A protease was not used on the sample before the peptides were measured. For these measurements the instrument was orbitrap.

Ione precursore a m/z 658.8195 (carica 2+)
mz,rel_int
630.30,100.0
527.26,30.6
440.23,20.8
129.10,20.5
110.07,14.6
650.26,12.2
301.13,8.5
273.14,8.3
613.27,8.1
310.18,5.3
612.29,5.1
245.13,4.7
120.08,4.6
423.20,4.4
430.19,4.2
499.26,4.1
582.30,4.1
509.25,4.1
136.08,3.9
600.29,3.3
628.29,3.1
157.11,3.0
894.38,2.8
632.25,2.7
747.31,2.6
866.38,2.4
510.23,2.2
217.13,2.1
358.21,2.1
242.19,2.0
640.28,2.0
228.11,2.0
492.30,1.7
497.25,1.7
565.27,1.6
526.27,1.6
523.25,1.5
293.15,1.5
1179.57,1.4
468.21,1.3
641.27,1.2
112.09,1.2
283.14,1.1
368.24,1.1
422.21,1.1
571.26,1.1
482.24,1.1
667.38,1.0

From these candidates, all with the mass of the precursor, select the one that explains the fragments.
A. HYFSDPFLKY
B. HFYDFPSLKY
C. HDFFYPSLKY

Select A (HYFSDPFLKY). Matched b and y ions by option: 7 for A, 3 for B and 3 for C.

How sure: confident, 99%
Ions assigned: 310.18 -> y2; 667.38 -> y5; 1179.57 -> y9; 301.13 -> b2; 650.26 -> b5; 747.31 -> b6; 894.38 -> b7; 293.15 -> y2-NH3; 430.19 -> b3-H2O; 632.25 -> b5-H2O; 273.14 -> a2; 866.38 -> a7; 358.21 -> internal PFL; 110.07 -> imm. H; 120.08 -> imm. F; 136.08 -> imm. Y